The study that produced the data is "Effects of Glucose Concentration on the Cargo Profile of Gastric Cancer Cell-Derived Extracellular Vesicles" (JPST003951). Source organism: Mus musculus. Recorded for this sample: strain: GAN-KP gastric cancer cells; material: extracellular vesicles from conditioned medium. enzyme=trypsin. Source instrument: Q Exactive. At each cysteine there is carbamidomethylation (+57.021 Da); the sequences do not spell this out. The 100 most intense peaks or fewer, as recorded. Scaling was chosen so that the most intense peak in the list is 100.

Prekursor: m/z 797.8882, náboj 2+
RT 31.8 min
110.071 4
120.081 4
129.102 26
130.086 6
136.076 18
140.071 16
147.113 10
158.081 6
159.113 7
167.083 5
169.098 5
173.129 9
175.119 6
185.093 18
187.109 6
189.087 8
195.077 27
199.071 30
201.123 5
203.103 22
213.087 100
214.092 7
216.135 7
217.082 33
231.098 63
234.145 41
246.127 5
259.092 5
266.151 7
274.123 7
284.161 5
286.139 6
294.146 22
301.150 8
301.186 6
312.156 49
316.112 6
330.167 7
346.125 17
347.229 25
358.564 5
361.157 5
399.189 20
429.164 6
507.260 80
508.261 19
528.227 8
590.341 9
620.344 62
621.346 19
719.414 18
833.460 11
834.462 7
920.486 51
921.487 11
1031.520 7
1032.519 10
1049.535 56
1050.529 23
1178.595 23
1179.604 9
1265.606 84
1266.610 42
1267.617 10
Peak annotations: y1 +K = 147.11; y2 +S = 234.15; y3 +L = 347.23; y4 +C = 507.26; y5 +L = 620.34; y6 +V = 719.41; y7 +N = 833.46; y8 +S = 920.49; y9 +E = 1049.54; y11 +SE = 1265.61; b2 +ET = 231.10; b3 +V = 330.17; y1-H2O = 129.10; y1-NH3 = 130.09; y2-H2O = 216.14; y9-H2O = 1031.52; b2-H2O = 213.09; b3-H2O = 312.16; b4-H2O = 399.19; b5-H2O = 528.23; a2 = 203.10; int. VS-CO = 159.11; int. VS-H2O = 169.10; int. TV-CO = 173.13; int. VS = 187.11; int. SE-CO = 189.09; int. SE-H2O = 199.07; int. TV = 201.12; int. SE = 217.08; int. LC-CO = 246.13; int. EE = 259.09; int. LC = 274.12; int. SNV = 301.15; int. SEE = 346.13; int. CLS = 361.16; b2-H2O+i = 214.09; y4+i = 508.26; y5+i = 621.35; y7+i = 834.46; y8+i = 921.49; y9+i = 1050.53; y11+i = 1266.61; y11+2i = 1267.62
Possible sequences:
* ETVSEESNVLCLSK | 0.99
Modified residues: only the fixed ones; Elemental formula: C65H111N17O27S; Monoisotopic mass: 1593.7556 Da; Matched intensity: 83%; Protein's organism: Mus musculus; Observed mass: 1593.762 Da